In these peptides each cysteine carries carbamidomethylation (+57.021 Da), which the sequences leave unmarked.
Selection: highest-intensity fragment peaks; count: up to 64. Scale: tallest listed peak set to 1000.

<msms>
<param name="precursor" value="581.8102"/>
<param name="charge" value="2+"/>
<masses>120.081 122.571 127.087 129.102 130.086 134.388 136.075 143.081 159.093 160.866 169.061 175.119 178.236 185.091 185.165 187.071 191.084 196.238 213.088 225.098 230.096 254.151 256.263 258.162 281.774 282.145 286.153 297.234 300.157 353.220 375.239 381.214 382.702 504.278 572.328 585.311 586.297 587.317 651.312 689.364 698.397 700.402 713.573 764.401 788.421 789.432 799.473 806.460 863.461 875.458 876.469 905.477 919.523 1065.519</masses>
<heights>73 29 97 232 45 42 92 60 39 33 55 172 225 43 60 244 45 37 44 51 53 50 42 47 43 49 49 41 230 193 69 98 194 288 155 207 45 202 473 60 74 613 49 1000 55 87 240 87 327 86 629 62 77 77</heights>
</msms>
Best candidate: EGLVLM(+15.99)ESLR, 99%
Calculated monoisotopic mass: 1161.6064 Da | Intensity explained: 55% | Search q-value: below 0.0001 | Protein match: Staphylococcal nuclease domain-containing protein 1 (LOC113498757, A0A7E5W287) | Position in protein: 843-852 | Species: Trichoplusia ni | Order not shown by the fragments: E1-G2, S8-L9
Fragment assignments: 175.119 [y(1) +R] | 375.239 [y(3) +SL] | 504.278 [y(4) +E] | 651.312 [y(5) +M(+15.99)] | 764.401 [y(6) +L] | 382.702 [y(6)²⁺] | 863.461 [y(7) +V] | 187.071 [b(2) +EG] | 300.157 [b(3) +L] | 587.317 [y(5)-CH4SO] | 700.402 [y(6)-CH4SO] | 799.473 [y(7)-CH4SO] | 169.061 [b(2)-H2O] | 282.145 [b(3)-H2O] | 381.214 [b(4)-H2O]

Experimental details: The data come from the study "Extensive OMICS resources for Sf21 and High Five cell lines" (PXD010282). Species in the dataset: Spodoptera frugiperda and Trichoplusia ni. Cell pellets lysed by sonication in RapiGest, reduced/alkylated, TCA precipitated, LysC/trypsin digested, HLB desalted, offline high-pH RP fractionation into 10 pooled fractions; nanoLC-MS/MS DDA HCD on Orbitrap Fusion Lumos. Experimental condition: strain: High Five; material: cells; extract: tryptic peptides, high pH reversed-phase prefractionated; method: MaxQuant Andromeda peak list, HCD FTMS. Enzymatic digestion was performed using trypsin. Where isotope peaks gave a fragment's charge, it was converted to its singly charged m/z.